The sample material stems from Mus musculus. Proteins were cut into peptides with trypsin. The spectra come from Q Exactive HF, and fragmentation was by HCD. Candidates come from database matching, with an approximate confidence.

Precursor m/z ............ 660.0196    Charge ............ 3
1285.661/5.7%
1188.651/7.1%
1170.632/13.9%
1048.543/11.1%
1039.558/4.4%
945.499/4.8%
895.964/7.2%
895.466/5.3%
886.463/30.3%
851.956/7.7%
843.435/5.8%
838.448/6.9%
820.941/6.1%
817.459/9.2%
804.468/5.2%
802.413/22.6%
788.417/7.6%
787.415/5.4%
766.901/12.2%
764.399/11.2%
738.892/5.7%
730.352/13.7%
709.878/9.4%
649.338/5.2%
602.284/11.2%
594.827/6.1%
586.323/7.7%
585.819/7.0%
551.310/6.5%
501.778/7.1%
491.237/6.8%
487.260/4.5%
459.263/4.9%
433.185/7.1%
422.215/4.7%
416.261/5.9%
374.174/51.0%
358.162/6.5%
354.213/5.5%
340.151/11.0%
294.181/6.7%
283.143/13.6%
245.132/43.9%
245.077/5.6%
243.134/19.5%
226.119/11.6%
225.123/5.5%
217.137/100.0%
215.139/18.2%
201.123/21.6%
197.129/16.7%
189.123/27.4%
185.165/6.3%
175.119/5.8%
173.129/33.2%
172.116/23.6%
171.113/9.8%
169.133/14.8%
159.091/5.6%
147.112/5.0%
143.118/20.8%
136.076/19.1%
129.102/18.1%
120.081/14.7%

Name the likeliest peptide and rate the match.
MLEIDPQKVNIHGGAVSLG
Assignment confidence: firm

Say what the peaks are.
189.123 y2 | 245.132 b2 | 374.174 b3 | 487.260 b4 | 602.284 b5 | 709.878 b12^2 | 766.901 b14^2 | 802.413 b15^2 | 851.956 b16^2 | 895.466 b17^2 | 171.113 y2-H2O | 843.435 b16-NH3^2 | 886.463 b17-H2O^2 | 217.137 a2 | 459.263 a4 | 340.151 internal EID-H2O | 354.213 internal PQK | 358.162 internal EID | 422.215 internal NIHG | 895.964 b17^2 isotope

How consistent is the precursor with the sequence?
Expected m/z 660.0191; deviation +0.8 ppm.

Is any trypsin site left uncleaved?
Uncut after K8; total 1.

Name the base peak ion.
m/z 217.137: a2, the first 2 residues (ML), charge 1+, minus CO.